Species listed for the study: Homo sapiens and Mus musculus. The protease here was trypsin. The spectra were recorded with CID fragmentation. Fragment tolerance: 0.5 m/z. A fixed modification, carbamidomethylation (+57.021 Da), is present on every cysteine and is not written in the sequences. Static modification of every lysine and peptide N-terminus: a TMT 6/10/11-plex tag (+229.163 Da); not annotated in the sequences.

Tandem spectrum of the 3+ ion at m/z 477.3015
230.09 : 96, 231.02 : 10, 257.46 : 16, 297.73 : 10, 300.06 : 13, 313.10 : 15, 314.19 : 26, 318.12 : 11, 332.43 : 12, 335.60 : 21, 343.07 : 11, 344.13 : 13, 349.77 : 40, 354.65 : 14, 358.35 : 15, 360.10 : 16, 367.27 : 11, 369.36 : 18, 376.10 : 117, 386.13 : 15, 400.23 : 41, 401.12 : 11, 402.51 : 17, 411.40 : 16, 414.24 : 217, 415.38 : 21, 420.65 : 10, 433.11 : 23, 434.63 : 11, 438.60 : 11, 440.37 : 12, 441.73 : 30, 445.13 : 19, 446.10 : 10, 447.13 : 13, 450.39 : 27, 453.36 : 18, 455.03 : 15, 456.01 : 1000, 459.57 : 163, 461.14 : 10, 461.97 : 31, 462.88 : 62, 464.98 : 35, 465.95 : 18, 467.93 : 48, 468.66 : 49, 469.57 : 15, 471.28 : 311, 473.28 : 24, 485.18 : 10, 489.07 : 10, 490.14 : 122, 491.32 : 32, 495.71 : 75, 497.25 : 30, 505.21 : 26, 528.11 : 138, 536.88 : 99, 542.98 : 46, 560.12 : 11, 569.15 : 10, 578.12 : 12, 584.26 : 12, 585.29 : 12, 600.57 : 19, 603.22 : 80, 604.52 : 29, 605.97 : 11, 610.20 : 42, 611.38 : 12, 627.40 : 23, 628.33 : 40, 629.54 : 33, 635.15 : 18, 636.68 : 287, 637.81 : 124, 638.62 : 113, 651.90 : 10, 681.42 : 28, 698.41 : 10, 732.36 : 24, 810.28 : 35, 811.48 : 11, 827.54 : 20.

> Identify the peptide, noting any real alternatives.
RQLAELNK - 0.99

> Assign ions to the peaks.
376.10 y1; 490.14 y2; 603.22 y3; 732.36 y4; 627.40 b3; 349.77 b4++; 414.24 b5++; 528.11 b7++; 497.25 b2-NH3; 491.32 y2 isotope